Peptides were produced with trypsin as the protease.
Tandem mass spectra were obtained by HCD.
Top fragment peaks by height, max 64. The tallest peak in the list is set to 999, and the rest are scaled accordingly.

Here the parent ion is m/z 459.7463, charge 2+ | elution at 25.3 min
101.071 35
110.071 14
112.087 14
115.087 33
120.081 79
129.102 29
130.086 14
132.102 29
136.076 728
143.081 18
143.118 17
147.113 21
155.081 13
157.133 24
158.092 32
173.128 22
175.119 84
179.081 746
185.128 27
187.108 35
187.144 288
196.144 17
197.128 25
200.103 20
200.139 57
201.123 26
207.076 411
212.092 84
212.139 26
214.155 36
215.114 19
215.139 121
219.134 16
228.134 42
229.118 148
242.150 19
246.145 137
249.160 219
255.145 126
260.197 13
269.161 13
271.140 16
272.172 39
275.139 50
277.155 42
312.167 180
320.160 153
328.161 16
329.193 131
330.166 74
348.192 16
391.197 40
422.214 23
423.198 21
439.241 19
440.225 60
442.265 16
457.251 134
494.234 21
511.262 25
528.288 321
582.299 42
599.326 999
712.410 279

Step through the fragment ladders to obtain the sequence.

For precursor m/z 459.7463 and charge 2+: neutral mass 917.478 Da.

We read the y series from the C-terminus, starting from water plus a proton (19.018):
y1 175.119: +156.101 = R
y2 272.172: +97.053 = P
y3 329.193: +57.021 = G
y4 457.251: +128.058 = Q
y5 528.288: +71.037 = A
y6 599.326: +71.038 = A
y7 712.410: +113.084 = L/I
Mass difference, last y ion to MH+: 206.08 = Y with the terminal +43.01

For the b series, read from the N-terminus and start from a proton (1.007):
b1 207.076: +206.069 = Y with the terminal +43.01
b2 320.160: +113.084 = L/I
b3 391.197: +71.037 = A

The matching sequence is [Carbamyl]-YIAAQGPR, which has a calculated mass of 917.472 Da. These steps cannot tell L from I.

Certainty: 0.99
Fragment annotation: Imm-Q 101.071 | Imm-R-NH3 112.087 | int AA-CO 115.087 | Imm-Y 136.076 | int AA 143.081 | int GP 155.081 | int IA-CO 157.133 | y1-NH3 158.092 | y1 175.119 | a1 179.081 | int IA 185.128 | int AQ 200.103 | b1 207.076 | y2-NH3 255.145 | int AAQ 271.140 | y2 272.172 | y3-NH3 312.167 | b2 320.160 | int AAQG 328.161 | y3 329.193 | y7-NH3²⁺ 348.192 | b3 391.197 | y4-H2O 439.241 | y4-NH3 440.225 | y4 457.251 | y5-NH3 511.262 | y5 528.288 | y6-NH3 582.299 | y6 599.326 | y7 712.410